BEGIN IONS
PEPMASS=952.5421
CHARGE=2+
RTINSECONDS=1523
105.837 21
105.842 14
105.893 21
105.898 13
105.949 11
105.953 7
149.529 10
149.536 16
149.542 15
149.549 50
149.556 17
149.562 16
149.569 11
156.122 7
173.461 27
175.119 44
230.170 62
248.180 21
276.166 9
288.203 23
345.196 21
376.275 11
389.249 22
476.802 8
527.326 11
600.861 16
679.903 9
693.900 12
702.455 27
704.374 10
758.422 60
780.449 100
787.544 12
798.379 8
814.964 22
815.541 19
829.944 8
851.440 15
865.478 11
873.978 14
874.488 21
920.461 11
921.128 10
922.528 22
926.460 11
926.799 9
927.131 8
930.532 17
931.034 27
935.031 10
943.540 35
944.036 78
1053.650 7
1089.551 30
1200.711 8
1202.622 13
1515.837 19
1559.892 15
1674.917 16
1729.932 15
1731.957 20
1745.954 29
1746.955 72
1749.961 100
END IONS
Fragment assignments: y1 = 175.119; whole tag = 230.170; y2 = 276.166; b1 = 345.196; y3 = 389.249; b5 2+ = 527.326; b6 2+ = 600.861; b7 2+ = 693.900; b2 = 702.455; y5 = 704.374; b8 2+ = 758.422; y10 2+ = 780.449; a3 = 787.544; b9 2+ = 814.964; b3 = 815.541; y6 = 851.440; precursor-H2O 2+ = 943.540; precursor-NH3 2+ = 944.036; b5 = 1053.650; y8 = 1089.551; b6 = 1200.711; y9 = 1202.622; b8 = 1515.837; y10 = 1559.892
Call: (tmt)-DK(tmt)IHTFWEITR
Estimated probability: 99%
Elemental formula: C83[13C]8H140N20[15N]2O22
Monoisotopic mass: 1903.0722 Da
Precursor mass error: -1.3 ppm
Share of listed intensity explained: 46%
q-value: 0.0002
Source protein: Dynein regulatory complex subunit 4 (GAS8, O95995)
Protein positions: 57-67
Protein's organism: Homo sapiens
Neutral mass: 1903.070 Da
Residues whose order the peaks leave open: H4-T5

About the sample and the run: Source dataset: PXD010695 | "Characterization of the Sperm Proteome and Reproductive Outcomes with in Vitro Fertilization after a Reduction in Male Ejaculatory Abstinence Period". The analysed material came from Homo sapiens. Recorded for this sample: material: sperm from semen; clinical group: normal. Cleavage enzyme: trypsin. Acquisition details: instrument Orbitrap Fusion, fragmentation HCD.